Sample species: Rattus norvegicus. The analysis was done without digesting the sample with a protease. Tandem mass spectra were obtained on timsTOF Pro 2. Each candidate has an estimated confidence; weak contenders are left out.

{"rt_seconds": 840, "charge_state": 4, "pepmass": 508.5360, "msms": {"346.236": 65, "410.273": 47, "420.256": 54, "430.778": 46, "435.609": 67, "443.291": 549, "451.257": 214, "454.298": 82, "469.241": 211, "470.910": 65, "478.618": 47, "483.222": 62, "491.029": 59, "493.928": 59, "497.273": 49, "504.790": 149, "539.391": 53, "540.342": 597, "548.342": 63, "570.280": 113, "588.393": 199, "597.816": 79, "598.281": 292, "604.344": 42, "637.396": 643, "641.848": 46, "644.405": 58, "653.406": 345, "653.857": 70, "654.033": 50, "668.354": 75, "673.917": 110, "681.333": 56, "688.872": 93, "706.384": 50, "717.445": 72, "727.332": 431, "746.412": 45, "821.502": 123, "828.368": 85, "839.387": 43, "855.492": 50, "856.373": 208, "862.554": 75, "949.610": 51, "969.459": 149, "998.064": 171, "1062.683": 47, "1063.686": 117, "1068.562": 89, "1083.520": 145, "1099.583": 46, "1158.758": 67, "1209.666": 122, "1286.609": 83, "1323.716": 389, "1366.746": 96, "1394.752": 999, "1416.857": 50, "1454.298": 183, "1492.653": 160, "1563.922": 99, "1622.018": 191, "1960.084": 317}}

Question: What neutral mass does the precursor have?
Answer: Evaluating 4 × (m/z − 1.00728) gives 2030.115 Da.

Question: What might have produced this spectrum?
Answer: RQPSEEEIIKLAPPPKKA
Confidence: very strong, 99%

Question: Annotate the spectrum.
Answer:
mz,ion
346.236,y3
410.273,internal KLAP
420.256,internal PPPK
435.609,y12(3+)
443.291,y4
469.241,b4
478.618,y13(3+)
540.342,y5
548.342,internal PPPKK
588.393,y11(2+)
598.281,b5
637.396,y6
644.405,y12-17(2+)
653.857,b11-17(2+)
688.872,b12-18(2+)
717.445,y13(2+)
727.332,b6
746.412,b13(2+)
821.502,y8
828.368,a7
856.373,b7
949.610,y9
969.459,b8
1062.683,y10
1158.758,y11-17
1323.716,b11
1366.746,a12
1394.752,b12
1416.857,y13-17

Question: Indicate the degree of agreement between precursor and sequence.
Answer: The theoretical value, m/z 508.5454, yields a relative error of -18.5 ppm.

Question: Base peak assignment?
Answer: m/z 1394.752 is assigned as b12, that is, the first 12 residues (RQPSEEEIIKLA), charge 1+.

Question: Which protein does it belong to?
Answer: Astrocytic phosphoprotein PEA-15 (Pea15, Q5U318), residues 113 to 130.

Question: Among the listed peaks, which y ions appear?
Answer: y3, y4, y5, y6, y8, y9, y10, y11, y12 and y13.